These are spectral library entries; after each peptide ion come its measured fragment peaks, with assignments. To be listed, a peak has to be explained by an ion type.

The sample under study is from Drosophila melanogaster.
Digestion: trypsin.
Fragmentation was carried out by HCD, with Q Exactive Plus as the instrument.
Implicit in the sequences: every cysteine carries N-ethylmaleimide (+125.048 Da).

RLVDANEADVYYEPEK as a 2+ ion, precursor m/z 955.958
373.208 100 "y3"
1538.711 81 "b13"
984.475 36 "b9"
484.288 33 "b4"
1083.541 23 "b10"
1409.664 21 "b12"
1246.602 17 "b11"
136.076 16 "Y immonium"
227.102 15 "EP internal"
1427.636 14 "y12"
946.957 14 "precursor-18(2+)"
147.113 14 "y1"
927.447 12 "y7"
484.241 10 "y4-18"
502.252 9 "y4"
665.316 9 "y5"
355.198 8 "y3-18"
542.274 6 "b10(2+)"
1510.724 6 "a13"
798.411 6 "b7"
199.107 5 "EP-28 internal"
293.113 5 "YE internal"
492.742 5 "b9(2+)"
1113.507 4 "y9"
435.228 4 "b8(2+)"
258.145 4 "y2-18"
Confidence: near certain

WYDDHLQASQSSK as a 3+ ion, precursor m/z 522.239
129.102 100 "y1-18"
689.815 83 "y12(2+)"
159.092 59 "W immonium"
110.072 59 "H immonium"
147.113 39 "y1"
516.563 38 "precursor-17(3+)"
608.281 31 "y11(2+)"
607.306 28 "y6"
735.365 28 "y7"
136.076 27 "Y immonium"
550.771 25 "y10(2+)"
130.087 20 "y1-17"
322.155 20 "a2"
536.269 18 "y5"
718.338 15 "y7-17"
493.258 15 "y9(2+)"
848.454 12 "y8"
830.353 12 "b6"
234.145 11 "y2"
Confidence: near certain

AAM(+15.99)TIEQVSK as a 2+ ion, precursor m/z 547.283
804.446 100 "y7"
467.240 87 "y8-18(2+)"
590.314 61 "y5"
115.087 52 "a2"
143.082 51 "b2"
703.397 50 "y6"
86.097 49 "L/I immonium"
129.102 47 "y1-18"
476.245 47 "y8(2+)"
234.145 45 "y2"
444.245 36 "y4-17"
147.113 34 "y1"
951.481 28 "y8"
84.081 27 "K-17 immonium"
502.758 25 "y9-18(2+)"
333.213 23 "y3"
290.118 22 "b3"
486.238 20 "b5-18"
373.154 20 "b4-18"
391.165 20 "b4"
84.045 20 "E-18 immonium"
538.279 19 "precursor-18(2+)"
130.086 18 "y1-17"
461.272 18 "y4"
219.080 16 "AM(+15.99) internal"
515.282 16 "precursor-64(2+)"
249.091 12 "M(+15.99)T internal"
393.721 11 "y7-18(2+)"
221.096 10 "M(+15.99)T-28 internal"
933.474 10 "y8-18"
786.438 10 "y7-18"
572.304 10 "y5-18"
101.071 9 "Q immonium"
887.485 8 "y8-64"
362.175 8 "M(+15.99)TI internal"
Confidence: near certain